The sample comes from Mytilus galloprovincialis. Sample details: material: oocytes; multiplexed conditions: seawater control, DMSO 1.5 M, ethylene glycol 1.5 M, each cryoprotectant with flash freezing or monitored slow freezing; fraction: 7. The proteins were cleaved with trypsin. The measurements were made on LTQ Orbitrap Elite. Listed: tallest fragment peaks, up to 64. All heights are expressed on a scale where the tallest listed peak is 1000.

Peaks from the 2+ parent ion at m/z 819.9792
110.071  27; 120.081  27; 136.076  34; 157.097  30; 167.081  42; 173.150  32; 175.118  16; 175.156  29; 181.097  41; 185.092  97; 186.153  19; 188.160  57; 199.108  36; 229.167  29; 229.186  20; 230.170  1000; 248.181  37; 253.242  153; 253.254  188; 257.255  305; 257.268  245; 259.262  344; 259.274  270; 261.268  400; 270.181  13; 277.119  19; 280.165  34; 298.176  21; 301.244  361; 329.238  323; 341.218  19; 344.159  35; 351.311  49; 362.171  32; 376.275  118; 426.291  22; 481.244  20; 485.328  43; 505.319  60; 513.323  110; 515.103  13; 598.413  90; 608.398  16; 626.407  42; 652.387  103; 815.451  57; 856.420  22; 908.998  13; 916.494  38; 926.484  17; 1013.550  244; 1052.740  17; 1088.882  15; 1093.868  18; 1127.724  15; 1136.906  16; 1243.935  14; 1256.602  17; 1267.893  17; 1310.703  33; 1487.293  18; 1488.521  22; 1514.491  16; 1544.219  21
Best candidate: (tmt)-VPSIPTYFEK(tmt) (99%)
Molecular formula: C73[13C]8H125N13[15N]2O20
Theoretical neutral mass: 1637.9434 Da
Precursor error: +0.2 ppm
Explained intensity: 50%
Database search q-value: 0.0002
Residues whose order the peaks leave open: none
Ion assignments: 230.170 [cleaved tag]; 301.244 [a1]; 329.238 [b1]; 1013.550 [y6]; 376.275 [y1]; 513.323 [b3]; 652.387 [y3]; 598.413 [a4]; 505.319 [y2]; 815.451 [y4]; 485.328 [a3]; 626.407 [b4]; 916.494 [y5]; 344.159 [PTY-H2O internal]; 280.165 [PSI-H2O internal]; 136.076 [Y immonium]; 362.171 [PTY internal]; 120.081 [F immonium]; 426.291 [b2]; 298.176 [PSI internal]; 608.398 [b4-H2O]